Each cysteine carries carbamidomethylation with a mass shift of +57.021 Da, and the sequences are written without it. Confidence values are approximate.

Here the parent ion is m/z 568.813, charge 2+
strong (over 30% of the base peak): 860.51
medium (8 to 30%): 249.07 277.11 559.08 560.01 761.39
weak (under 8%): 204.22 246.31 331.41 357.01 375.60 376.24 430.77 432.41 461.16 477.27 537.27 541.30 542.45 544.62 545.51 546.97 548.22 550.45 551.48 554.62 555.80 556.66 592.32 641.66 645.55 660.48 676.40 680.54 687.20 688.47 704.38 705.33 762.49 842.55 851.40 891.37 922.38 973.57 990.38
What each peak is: 432.41 -> y4 | 545.51 -> y5 | 660.48 -> y6 | 761.39 -> y7 | 860.51 -> y8 | 277.11 -> b2 | 376.24 -> b3 | 477.27 -> b4 | 705.33 -> b6 | 891.37 -> b8 | 249.07 -> a2
Candidate: YIVTDLGEVK (0.99)
Mods: none
Chemical formula: C52H85N11O17
Theoretical neutral mass: 1135.6125 Da
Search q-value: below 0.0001
Residues whose order the peaks leave open: Y1-I2, G7-E8, V9-K10

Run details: Taxonomy: Verticillium longisporum. Sample conditions: strain: Vl43; material: culture supernatant (exoproteome); medium: simulated xylem medium; time: 4 days in test medium after 4 days pre-culture. Protease for the digest: trypsin. Fragmentation by CID; spectra measured on LTQ Orbitrap Velos. Fragment tolerance: 0.5 m/z.